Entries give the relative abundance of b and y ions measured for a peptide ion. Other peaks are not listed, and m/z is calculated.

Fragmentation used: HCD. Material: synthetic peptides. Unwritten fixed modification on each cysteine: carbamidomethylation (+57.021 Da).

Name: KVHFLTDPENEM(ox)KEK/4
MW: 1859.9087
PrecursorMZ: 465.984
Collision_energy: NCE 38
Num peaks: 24
147.113 79 y_1
183.118 6 b_3(2+)
228.171 12 b_2
256.653 9 b_4(2+)
276.155 32 y_2
313.195 13 b_5(2+)
340.827 8 y_8(3+)
363.719 9 b_6(2+)
365.230 75 b_3
397.689 5 y_6(2+)
404.250 27 y_3
421.232 65 b_7(2+)
462.211 5 y_7(2+)
510.737 100 y_8(2+)
512.298 37 b_4
551.286 26 y_4
568.250 8 y_9(2+)
625.382 12 b_5
680.328 15 y_5
726.430 8 b_6
794.371 34 y_6
841.457 28 b_7
923.414 18 y_7
1020.467 21 y_8

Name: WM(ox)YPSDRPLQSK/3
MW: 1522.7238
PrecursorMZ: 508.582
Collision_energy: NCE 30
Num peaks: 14
147.113 10 y_1
234.145 13 y_2
334.122 14 b_2
362.203 2 y_3
364.724 5 y_6(2+)
465.754 8 y_8(2+)
514.280 100 y_9(2+)
572.340 7 y_5
581.771 1 b_9(2+)
595.812 86 y_10(2+)
669.330 46 y_11(2+)
728.441 7 y_6
930.500 9 y_8
1027.553 32 y_9

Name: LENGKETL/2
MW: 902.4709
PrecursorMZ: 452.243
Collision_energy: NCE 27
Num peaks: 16
132.102 13 y_1
233.150 6 y_2
243.134 60 b_2
331.179 1 y_6(2+)
357.177 3 b_3
362.192 1 y_3
386.695 3 b_7(2+)
395.701 1 y_7(2+)
414.198 1 b_4
490.287 7 y_4
542.293 2 b_5
547.309 19 y_5
661.352 100 y_6
671.336 6 b_6
772.384 31 b_7
790.394 42 y_7

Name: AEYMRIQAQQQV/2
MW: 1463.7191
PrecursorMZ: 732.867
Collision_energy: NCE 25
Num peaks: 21
201.087 13 b_2
246.145 40 y_2
364.150 13 b_3
374.203 30 y_3
502.262 10 y_4
546.269 13 b_9(2+)
573.299 22 y_5
610.298 48 b_10(2+)
632.827 8 y_10(2+)
651.292 19 b_5
674.327 64 b_11(2+)
697.348 3 y_11(2+)
701.358 13 y_6
764.376 24 b_6
814.442 3 y_7
892.435 100 b_7
963.472 54 b_8
970.543 7 y_8
1091.530 86 b_9
1101.583 3 y_9
1219.589 67 b_10

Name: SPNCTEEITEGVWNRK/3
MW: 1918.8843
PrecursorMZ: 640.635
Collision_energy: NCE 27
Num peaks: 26
147.113 29 y_1
185.092 28 b_2
302.172 6 y_4(2+)
351.706 7 y_5(2+)
380.217 21 y_6(2+)
417.257 12 y_3
444.738 17 y_7(2+)
459.166 5 b_4
495.262 25 y_8(2+)
551.804 13 y_9(2+)
560.213 4 b_5
603.336 47 y_4
616.325 14 y_10(2+)
680.846 20 y_11(2+)
689.256 6 b_6
702.405 15 y_5
731.370 55 y_12(2+)
759.426 40 y_6
811.386 57 y_13(2+)
818.299 28 b_7
868.407 100 y_14(2+)
888.469 22 y_7
931.383 19 b_8
989.516 27 y_8
1032.430 4 b_9
1218.494 8 b_11

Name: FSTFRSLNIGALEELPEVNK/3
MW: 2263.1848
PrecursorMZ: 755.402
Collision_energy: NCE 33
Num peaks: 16
147.113 21 y_1
235.108 23 b_2
261.156 25 y_2
360.224 16 y_3
562.298 6 b_10(2+)
586.320 100 y_5
597.817 13 b_11(2+)
699.404 25 y_6
726.357 6 b_6
828.446 26 y_7
953.484 17 b_8
957.489 36 y_8
1015.549 12 y_18(2+)
1070.573 14 y_9
1123.589 12 b_10
1194.627 33 b_11